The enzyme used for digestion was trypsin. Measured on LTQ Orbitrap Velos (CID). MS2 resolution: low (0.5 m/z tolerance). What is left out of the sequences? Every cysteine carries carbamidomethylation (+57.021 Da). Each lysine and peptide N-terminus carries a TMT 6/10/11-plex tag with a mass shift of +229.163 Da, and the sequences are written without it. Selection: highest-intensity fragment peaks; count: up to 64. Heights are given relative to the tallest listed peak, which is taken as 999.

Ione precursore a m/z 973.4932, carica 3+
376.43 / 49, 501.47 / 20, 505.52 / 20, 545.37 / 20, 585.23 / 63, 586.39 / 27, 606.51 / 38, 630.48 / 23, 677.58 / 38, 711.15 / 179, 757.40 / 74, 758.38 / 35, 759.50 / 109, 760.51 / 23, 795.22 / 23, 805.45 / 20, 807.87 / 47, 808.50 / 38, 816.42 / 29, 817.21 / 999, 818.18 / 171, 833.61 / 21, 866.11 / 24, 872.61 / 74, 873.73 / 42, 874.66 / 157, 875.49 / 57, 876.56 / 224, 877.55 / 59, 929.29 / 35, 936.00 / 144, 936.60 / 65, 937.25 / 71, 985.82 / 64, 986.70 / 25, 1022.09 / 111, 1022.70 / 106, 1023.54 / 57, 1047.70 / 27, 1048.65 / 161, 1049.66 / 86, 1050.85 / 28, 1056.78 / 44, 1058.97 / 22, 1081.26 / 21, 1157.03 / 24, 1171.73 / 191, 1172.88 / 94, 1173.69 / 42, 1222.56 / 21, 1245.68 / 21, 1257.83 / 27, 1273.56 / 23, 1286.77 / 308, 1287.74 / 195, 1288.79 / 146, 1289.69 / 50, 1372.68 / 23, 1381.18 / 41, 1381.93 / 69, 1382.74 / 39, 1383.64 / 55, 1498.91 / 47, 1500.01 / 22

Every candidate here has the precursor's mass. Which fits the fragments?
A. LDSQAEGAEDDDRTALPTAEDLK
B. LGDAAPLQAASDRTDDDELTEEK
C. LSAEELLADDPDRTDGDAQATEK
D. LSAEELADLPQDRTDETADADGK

LSAEELLADDPDRTDGDAQATEK, option C. Matching b and y ions: 9 for A, 4 for B, 25 for C and 11 for D.

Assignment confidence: confident
Assignments: y1 376.43, y2 505.52, y3 606.51, y4 677.58, y5 805.45, y6 876.56, y8 1048.65, y11^2+ 711.15, y13^2+ 817.21, y14^2+ 874.66, b3 501.47, b4 630.48, b5 759.50, b6 872.61, b8 1056.78, b9 1171.73, b10 1286.77, b12 1498.91, b15^2+ 936.00, b17^2+ 1022.09, b5 M+1 760.51, b6 M+1 873.73, y6 M+1 877.55, y8 M+1 1049.66, b9 M+1 1172.88, b10 M+1 1287.74, b12 M+1 1500.01